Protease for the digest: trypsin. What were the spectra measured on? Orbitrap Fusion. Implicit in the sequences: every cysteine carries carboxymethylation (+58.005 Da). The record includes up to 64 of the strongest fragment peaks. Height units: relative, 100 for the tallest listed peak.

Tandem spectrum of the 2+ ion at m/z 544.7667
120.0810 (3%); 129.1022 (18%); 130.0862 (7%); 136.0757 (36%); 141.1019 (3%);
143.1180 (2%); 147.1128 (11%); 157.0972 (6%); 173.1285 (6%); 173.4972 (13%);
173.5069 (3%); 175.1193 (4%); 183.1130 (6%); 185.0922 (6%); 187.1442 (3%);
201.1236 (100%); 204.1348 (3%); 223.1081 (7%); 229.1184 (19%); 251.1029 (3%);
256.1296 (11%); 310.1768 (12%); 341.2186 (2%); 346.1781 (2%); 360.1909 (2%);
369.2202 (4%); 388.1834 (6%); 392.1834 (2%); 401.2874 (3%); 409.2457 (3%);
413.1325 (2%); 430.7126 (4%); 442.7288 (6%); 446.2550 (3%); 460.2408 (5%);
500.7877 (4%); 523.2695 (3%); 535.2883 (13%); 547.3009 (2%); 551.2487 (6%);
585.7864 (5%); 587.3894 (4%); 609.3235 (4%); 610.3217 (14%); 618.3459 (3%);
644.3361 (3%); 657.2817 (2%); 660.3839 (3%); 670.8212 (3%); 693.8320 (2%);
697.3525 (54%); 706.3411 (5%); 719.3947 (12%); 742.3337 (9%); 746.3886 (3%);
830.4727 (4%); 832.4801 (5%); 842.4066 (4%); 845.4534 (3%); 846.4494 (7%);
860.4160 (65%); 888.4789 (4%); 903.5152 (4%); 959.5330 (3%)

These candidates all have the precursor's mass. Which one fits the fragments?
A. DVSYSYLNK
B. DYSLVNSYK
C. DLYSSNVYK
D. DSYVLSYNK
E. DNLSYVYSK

Answer: C, DLYSSNVYK.

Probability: 99%
Peak labels:
ion	m/z
y1	147.1128
y2	310.1768
y3	409.2457
y5	610.3217
y6	697.3525
y7	860.4160
y7++	430.7126
b2	229.1184
b3	392.1834
y1-H2O	129.1022
y1-NH3	130.0862
y7-H2O	842.4066
a2	201.1236
int(YS-CO)	223.1081
int(YS)	251.1029
int(SSNV)	388.1834
Y immonium	136.0757